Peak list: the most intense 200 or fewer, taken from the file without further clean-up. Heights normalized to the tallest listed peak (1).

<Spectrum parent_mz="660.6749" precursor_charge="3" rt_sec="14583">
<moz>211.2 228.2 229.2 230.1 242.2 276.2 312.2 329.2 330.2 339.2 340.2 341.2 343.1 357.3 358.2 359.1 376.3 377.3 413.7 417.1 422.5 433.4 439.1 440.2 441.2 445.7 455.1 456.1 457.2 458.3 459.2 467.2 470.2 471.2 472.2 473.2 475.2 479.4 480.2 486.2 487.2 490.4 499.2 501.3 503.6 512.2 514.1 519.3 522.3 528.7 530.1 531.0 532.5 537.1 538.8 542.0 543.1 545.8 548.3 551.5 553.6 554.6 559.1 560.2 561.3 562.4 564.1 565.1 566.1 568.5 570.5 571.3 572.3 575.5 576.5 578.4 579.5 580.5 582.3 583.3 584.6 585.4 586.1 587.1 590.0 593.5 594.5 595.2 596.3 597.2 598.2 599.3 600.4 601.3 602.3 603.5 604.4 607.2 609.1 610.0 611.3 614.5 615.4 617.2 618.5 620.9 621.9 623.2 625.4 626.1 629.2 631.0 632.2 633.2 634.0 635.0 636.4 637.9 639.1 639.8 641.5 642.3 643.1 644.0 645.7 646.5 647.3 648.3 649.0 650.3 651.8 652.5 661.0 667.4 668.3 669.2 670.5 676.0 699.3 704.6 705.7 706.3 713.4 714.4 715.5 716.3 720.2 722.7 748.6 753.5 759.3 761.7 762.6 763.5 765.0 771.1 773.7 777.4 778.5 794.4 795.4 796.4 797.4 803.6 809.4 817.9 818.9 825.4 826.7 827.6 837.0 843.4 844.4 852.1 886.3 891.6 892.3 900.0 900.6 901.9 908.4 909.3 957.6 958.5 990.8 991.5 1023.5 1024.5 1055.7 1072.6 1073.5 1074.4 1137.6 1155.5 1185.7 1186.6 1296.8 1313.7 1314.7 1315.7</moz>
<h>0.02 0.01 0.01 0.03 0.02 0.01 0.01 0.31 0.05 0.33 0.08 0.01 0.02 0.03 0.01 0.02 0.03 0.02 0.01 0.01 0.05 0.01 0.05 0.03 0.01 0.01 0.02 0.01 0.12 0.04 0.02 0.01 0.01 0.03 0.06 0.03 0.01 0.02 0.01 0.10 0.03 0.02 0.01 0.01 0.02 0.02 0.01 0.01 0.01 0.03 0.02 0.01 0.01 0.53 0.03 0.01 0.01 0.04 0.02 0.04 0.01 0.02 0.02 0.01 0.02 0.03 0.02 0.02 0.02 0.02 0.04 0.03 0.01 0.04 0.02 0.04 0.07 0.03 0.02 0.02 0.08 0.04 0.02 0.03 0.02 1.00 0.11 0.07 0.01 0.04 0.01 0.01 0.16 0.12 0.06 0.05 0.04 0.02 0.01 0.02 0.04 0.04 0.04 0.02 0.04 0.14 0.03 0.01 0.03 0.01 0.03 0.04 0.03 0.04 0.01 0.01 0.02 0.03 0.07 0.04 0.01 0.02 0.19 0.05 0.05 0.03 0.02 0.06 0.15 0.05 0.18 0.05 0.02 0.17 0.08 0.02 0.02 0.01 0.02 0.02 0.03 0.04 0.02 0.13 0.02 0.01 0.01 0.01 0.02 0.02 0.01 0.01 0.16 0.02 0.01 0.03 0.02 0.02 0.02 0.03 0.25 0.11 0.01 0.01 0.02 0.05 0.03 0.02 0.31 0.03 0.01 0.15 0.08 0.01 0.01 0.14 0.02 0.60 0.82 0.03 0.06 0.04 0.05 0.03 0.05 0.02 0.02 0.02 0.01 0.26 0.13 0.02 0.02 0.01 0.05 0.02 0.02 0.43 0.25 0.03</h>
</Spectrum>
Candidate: [TMT6plex]-EIELENDLQPLQFY
Est. probability: 0.99
Modifications: a TMT 6/10/11-plex tag on the N-terminus
Theoretical neutral mass: 1979.0091 Da
Error: -3.1 ppm
Matched intensity: 46%
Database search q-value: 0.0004
Residues whose order the peaks leave open: E1-L4, P10-L11
Ions assigned:
m/z 593.5: b8++
m/z 900.0: b13++
m/z 537.1: b7++
m/z 1313.7: b9+
m/z 329.2: y2+
m/z 826.7: b12++
m/z 1072.6: b7+
m/z 795.4: y6+
m/z 1314.7: b9+ isotope
m/z 667.4: y5+
m/z 762.6: b11++
m/z 843.4: b5+
m/z 1073.5: b7+ isotope
m/z 714.4: b4+
m/z 457.2: y3+
m/z 796.4: y6+ isotope
m/z 584.6: b8-H2O++
m/z 844.4: b5+ isotope
m/z 668.3: y5+ isotope
m/z 957.6: b6+
m/z 1185.7: b8+
m/z 458.3: y3+ isotope
m/z 958.5: b6+ isotope
m/z 1023.5: y8+
m/z 715.5: b4+ isotope
m/z 825.4: b5-H2O+
m/z 1186.6: b8+ isotope
m/z 1024.5: y8+ isotope

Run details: Origin (species): Rattus norvegicus. Sample details: strain: Han Wistar (RjHan:WI); time: 12 weeks on diet; diet: CDAA and CSAA animals mixed in one TMT plex. Proteins were subjected to digestion with trypsin. The instrument was Orbitrap Fusion Lumos, and the fragmentation method was CID. Fragment tolerance: 0.5 m/z.